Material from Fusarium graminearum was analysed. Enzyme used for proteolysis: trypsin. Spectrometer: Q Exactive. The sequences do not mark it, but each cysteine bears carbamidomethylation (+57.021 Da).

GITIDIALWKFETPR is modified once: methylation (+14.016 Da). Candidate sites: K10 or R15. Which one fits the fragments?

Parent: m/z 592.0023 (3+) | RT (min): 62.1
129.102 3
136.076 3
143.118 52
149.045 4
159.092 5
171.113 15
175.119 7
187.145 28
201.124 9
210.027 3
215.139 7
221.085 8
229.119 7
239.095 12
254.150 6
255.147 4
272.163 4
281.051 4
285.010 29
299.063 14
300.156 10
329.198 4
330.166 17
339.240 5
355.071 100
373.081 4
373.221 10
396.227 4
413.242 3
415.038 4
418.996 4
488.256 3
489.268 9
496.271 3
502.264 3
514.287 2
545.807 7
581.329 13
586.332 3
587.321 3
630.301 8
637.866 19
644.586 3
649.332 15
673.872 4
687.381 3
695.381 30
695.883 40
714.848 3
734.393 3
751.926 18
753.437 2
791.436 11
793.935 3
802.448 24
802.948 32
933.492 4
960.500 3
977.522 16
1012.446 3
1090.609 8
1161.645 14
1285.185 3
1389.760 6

Answer: K10 (GITIDIALWK[Methyl]FETPR). Agreement with y(1) at 175.119, y(3) at 373.221 and y(5) at 649.332 is found for K10 but not for R15.

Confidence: 90%
Peak identities:
a(2) 143.118
imm(W) 159.092
b(2) 171.113
y(1) 175.119
internal IT-CO 187.145
internal ID-CO 201.124
internal IT 215.139
internal ID 229.119
b(3)-H2O 254.150
y(2)-NH3 255.147
b(3) 272.163
internal DIA 300.156
internal WK[Methyl] 329.198
internal TID 330.166
y(3) 373.221
y(6)(2+) 396.227
internal IDIA 413.242
y(7)(2+) 489.268
y(4) 502.264
y(8)(2+) 545.807
y(9)(2+) 581.329
prec-NH3(3+) 586.332
y(10)(2+) 637.866
y(5) 649.332
y(11)(2+) 695.381
y(11)(2+) M+1 695.883
b(13)(2+) 751.926
y(6) 791.436
y(13)-NH3(2+) 793.935
y(13)(2+) 802.448
y(13)(2+) M+1 802.948
y(7)-NH3 960.500
y(7) 977.522
y(8) 1090.609
y(9) 1161.645
y(11) 1389.760